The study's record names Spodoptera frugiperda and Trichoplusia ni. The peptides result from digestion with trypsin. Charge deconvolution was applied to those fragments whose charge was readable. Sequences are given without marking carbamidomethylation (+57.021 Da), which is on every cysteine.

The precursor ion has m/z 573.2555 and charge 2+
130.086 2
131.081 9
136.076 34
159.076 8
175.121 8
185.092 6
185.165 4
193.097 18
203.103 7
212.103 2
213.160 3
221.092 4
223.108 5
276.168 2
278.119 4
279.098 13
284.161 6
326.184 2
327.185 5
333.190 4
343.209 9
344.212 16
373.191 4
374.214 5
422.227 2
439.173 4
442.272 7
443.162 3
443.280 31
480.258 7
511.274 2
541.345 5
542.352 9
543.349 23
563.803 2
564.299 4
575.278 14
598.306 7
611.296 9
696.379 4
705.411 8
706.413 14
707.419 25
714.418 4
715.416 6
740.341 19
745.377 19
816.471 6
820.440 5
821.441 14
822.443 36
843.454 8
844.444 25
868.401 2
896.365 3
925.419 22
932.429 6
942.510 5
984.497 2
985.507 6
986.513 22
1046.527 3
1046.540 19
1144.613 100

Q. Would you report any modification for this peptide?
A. None to report.

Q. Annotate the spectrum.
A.
immonium Y	136.076
y(1)	175.121
a(2)	193.097
b(2)	221.092
b(3)	278.119
y(3)	333.190
y(4)	480.258
y(5)	611.296
y(6)	740.341
y(7)	868.401
y(8)	925.419

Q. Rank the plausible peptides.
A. GYGQEMFSAR - almost certain, 99%

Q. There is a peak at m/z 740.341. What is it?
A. The peak at m/z 740.341 belongs to y(6), i.e. the last 6 residues (EMFSAR), charge 1+.